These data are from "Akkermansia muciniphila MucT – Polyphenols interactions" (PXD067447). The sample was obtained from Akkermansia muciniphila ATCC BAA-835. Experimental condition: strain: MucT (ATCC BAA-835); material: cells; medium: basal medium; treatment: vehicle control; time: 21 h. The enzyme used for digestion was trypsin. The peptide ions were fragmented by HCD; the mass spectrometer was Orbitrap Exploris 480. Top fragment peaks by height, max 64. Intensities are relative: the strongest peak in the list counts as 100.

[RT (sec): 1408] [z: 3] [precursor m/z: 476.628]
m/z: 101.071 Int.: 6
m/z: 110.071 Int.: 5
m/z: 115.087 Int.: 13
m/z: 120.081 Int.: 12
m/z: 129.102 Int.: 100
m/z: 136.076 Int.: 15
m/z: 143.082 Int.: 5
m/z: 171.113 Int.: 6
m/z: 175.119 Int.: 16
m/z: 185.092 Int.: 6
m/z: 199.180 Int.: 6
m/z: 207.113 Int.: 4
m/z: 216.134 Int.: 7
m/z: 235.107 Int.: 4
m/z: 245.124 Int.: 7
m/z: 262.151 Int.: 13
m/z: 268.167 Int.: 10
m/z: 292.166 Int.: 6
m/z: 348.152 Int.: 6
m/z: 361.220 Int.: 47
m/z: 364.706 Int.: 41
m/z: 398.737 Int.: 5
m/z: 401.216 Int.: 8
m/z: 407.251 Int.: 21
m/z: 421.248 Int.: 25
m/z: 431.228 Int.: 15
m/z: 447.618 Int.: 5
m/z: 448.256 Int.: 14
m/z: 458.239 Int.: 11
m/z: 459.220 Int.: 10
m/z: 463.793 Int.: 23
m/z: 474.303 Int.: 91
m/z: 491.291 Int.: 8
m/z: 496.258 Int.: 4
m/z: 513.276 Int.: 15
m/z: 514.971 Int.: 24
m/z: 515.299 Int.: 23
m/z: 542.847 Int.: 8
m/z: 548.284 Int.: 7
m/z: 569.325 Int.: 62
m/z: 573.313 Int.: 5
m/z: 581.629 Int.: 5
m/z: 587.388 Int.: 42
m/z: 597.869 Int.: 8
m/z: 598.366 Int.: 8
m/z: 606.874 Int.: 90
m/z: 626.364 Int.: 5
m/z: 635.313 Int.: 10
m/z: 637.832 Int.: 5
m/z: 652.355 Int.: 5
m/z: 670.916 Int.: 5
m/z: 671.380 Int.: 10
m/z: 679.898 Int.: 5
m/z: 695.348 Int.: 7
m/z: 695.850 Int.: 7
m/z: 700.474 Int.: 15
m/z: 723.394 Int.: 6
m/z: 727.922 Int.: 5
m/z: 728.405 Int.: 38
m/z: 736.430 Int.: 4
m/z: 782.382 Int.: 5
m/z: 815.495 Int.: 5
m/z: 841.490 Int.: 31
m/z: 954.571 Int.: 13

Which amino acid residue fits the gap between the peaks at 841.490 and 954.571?
The two peaks differ by 113.081; this matches leucine or isoleucine (L/I), residue mass 113.084.

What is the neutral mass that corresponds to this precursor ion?
Result 1426.862 Da; calc: (m/z − 1.00728) × 3.

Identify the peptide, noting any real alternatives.
SKQRLDILLVSR, probability 0.99

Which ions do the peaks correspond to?
175.119 (y1) | 262.151 (y2) | 361.220 (y3) | 474.303 (y4) | 587.388 (y5) | 700.474 (y6) | 815.495 (y7) | 542.847 (y9^2) | 606.874 (y10^2) | 670.916 (y11^2) | 447.618 (y11^3) | 216.134 (b2) | 728.405 (b6) | 364.706 (b6^2) | 841.490 (b7) | 421.248 (b7^2) | 954.571 (b8) | 245.124 (y2-NH3) | 597.869 (y10-H2O^2) | 598.366 (y10-NH3^2) | 513.276 (int QRLD) | 101.071 (immonium Q)